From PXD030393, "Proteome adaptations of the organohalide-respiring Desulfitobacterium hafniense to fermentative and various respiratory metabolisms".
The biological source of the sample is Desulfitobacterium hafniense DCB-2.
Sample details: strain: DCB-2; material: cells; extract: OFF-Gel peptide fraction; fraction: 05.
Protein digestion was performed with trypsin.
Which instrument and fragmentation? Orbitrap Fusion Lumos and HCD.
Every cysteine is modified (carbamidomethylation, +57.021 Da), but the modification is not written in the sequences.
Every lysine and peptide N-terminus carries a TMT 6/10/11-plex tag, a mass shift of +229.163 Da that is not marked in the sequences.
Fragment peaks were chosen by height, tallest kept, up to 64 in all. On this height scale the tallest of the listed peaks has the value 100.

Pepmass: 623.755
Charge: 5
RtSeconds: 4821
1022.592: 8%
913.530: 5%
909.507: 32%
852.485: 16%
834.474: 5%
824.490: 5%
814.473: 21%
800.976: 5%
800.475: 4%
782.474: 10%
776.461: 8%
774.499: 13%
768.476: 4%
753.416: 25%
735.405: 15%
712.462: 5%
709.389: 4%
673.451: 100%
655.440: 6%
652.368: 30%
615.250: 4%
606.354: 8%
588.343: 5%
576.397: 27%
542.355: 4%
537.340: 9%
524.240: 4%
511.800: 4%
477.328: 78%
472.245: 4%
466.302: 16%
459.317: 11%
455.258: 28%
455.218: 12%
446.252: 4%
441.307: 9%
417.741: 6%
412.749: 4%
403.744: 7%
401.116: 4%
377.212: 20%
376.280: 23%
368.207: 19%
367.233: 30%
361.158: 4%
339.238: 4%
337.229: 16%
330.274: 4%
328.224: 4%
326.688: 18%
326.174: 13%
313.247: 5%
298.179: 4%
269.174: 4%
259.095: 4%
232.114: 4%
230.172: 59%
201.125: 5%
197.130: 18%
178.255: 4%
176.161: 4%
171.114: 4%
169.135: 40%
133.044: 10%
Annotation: y1 +K at 376.280, y2 +T at 477.328, y3 +V at 576.397, y4 +P at 673.451, y4++ at 337.229, y5 +T at 774.499, b1 +H at 367.233, b2 +V at 466.302, b3 +A at 537.340, b3++ at 269.174, b4 +D at 652.368, b4++ at 326.688, b5 +T at 753.416, b5++ at 377.212, b6 +V at 852.485, b7 +G at 909.507, b7++ at 455.258, b8 +L at 1022.592, b8++ at 511.800, b11++ +M(ox)TK at 814.473, y2-H2O at 459.317, y4-H2O at 655.440, y4-H2O++ at 328.224, b5-H2O at 735.405, b5-H2O++ at 368.207, b6-H2O at 834.474, b6-H2O++ at 417.741, b7-H2O++ at 446.252, a1 at 339.238, a6 at 824.490, int PV-CO at 169.135, int VA at 171.114, int PV at 197.130, int TV at 201.125, int EE at 259.095, int VTP at 298.179, int PVE at 326.174, int CVT at 361.158, int PVEE at 455.218, int M(ox)TK-H2O at 588.343, int M(ox)TK at 606.354, int PVEEC at 615.250, immonium C(cam) at 133.044, intact tag at 230.172
Matches:
* HVADTVGLM(ox)TKPVEECVTPVTK | confident
Formula: C128[13C]12H235N30[15N]3O41S2
Explained intensity: 88%
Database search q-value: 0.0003
Protein match: 3-chloro-4-hydroxyphenylacetate reductive dehalogenase (cprA, P81594)
Protein positions: 188-209
Protein's organism: Desulfitobacterium hafniense
Observed mass: 3113.739 Da
Order not fixed by the main ion series: M9-K11, P12-V17